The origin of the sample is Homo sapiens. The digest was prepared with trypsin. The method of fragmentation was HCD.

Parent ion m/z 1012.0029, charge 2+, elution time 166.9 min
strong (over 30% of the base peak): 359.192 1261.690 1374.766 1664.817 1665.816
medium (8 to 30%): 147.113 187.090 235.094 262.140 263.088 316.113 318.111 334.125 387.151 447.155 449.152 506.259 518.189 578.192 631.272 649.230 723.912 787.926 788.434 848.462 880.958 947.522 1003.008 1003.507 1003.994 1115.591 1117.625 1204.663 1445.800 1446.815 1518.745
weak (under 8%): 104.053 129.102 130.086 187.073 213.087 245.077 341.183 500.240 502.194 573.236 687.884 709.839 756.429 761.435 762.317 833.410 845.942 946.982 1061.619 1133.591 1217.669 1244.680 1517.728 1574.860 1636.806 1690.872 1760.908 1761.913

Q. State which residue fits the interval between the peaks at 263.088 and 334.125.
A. Subtraction gives 71.037, which matches the residue mass of alanine (A) (71.037).

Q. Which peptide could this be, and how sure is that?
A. MMADEALGSGLVSRVFPDK - 99%

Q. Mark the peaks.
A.
104.053: immonium M
129.102: y1-H2O
130.086: y1-NH3
147.113: y1
213.087: int PD
235.094: a2
245.077: b2-H2O
262.140: y2
263.088: b2
316.113: b3-H2O
318.111: int MAD
334.125: b3
341.183: y3-H2O
359.192: y3
387.151: int ADEA
447.155: int MADE
449.152: b4
506.259: y4
578.192: b5
649.230: b6
687.884: y13^2
709.839: b14^2
761.435: y6
762.317: b7
787.926: y15^2
788.434: y15^2 13C
848.462: y7
880.958: y17^2
947.522: y8
1003.008: precursor-H2O^2
1003.507: precursor-H2O^2 13C
1117.625: y10
1204.663: y11
1244.680: y12-NH3
1261.690: y12
1374.766: y13
1445.800: y14
1446.815: y14 13C
1517.728: b15
1518.745: b15 13C
1574.860: y15
1636.806: a16
1664.817: b16
1665.816: b16 13C
1760.908: y17

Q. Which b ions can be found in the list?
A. b2, b3, b4, b5, b6, b7, b14, b15 and b16.

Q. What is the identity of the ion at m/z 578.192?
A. m/z 578.192 is b5: the first 5 residues (MMADE), charge 1+.

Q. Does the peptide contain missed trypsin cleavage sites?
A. Total missed: 1 (after R14).